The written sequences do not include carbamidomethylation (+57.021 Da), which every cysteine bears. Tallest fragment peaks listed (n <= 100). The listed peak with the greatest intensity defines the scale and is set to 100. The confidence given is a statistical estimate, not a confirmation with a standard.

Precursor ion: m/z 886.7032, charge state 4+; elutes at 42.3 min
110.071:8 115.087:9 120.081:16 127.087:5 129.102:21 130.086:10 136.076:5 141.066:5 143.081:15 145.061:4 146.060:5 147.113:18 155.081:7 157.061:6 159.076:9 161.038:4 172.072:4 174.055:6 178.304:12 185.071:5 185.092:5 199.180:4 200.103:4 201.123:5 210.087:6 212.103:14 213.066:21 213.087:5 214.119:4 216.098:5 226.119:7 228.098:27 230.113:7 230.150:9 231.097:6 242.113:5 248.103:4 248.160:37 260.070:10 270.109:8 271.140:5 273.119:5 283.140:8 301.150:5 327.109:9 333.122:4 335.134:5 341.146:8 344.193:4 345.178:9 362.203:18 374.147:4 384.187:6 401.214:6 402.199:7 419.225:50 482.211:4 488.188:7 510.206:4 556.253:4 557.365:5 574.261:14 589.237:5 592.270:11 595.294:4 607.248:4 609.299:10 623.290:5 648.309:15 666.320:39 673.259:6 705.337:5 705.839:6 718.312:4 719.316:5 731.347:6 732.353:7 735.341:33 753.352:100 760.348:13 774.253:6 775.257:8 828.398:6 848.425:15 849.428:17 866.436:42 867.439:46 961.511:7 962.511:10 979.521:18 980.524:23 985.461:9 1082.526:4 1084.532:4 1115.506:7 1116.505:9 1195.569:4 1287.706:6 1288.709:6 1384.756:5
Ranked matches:
* GSGGGGHIHPQPGVGGGVVGGGSFFPPPVGHGGEPLVTK, 0.90
Modified residues: none
Chemical formula: C159H239N47O46
Monoisotopic mass: 3542.7807 Da
Precursor mass error: +0.8 ppm
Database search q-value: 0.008
Protein match: C-type lectin domain-containing protein (O3P69_014646, A0AAW0TXA8)
Location: 78-116
Measured neutral mass: 3542.784 Da
Order not shown by the fragments: G1-S2, G3-H7, P10-Q11, P12-G15, V18-F25, P27-E34, P35-V37
Fragment assignments: 147.113 is y1, 248.160 is y2, 557.365 is y5, 1287.706 is y13, 1384.756 is y14, 145.061 is b2, 510.206 is b7, 623.290 is b8, 760.348 is b9, 985.461 is b11, 648.309 is b15(2+), 705.337 is b17(2+), 129.102 is y1-H2O, 130.086 is y1-NH3, 230.150 is y2-H2O, 482.211 is a7, 595.294 is a8, 732.353 is a9, 110.071 is immonium H, 120.081 is immonium F, 705.839 is b17(2+) M+1, 1288.709 is y13 M+1

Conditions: Derived from Scylla paramamosain. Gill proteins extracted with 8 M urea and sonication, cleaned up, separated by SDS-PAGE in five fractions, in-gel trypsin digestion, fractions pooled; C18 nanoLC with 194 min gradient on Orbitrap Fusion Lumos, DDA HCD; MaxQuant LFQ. The digesting enzyme was trypsin. Spectra were acquired by HCD fragmentation; the instrument was Orbitrap Fusion Lumos.